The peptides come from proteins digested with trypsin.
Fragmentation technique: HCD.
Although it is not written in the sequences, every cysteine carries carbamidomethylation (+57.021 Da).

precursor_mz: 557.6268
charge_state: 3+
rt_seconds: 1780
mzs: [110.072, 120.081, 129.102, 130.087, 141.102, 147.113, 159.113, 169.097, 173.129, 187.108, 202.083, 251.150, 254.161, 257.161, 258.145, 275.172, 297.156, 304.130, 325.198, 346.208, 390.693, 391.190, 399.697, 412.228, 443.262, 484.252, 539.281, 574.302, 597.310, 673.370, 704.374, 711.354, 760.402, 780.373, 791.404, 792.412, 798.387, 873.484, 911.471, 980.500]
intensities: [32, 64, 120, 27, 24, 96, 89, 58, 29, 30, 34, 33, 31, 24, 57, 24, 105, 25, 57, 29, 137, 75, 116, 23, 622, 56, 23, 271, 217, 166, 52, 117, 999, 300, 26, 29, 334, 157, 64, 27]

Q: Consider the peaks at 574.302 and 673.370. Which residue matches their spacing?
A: Observed difference: 99.068. Matching residue: valine (V). Residue mass: 99.068.

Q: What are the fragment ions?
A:
ion	m/z
y1 +K	147.113
y2 +Q	275.172
y3 +A	346.208
y4 +P	443.262
y5 +M	574.302
y6 +V	673.370
y7 +S	760.402
y8 +I	873.484
b2 +RP	254.161
b3 +A	325.198
b4 +S	412.228
b6 +GQ	597.310
b7 +N	711.354
b8 +S	798.387
b8^2	399.697
b9 +I	911.471
y1-18	129.102
y1-17	130.087
y2-18	257.161
y2-17	258.145
b8-18	780.373
b8-18^2	390.693
b10-18	980.500
internal-PA-28	141.102
internal-SV-28	159.113
internal-PA	169.097
internal-SV	187.108
internal-NS	202.083
internal-PAQ	297.156

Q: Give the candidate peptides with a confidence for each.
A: RPASGQNSISVMPAQK, 99%

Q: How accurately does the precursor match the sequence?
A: m/z calculated: 557.6263. Resulting error: +0.9 ppm.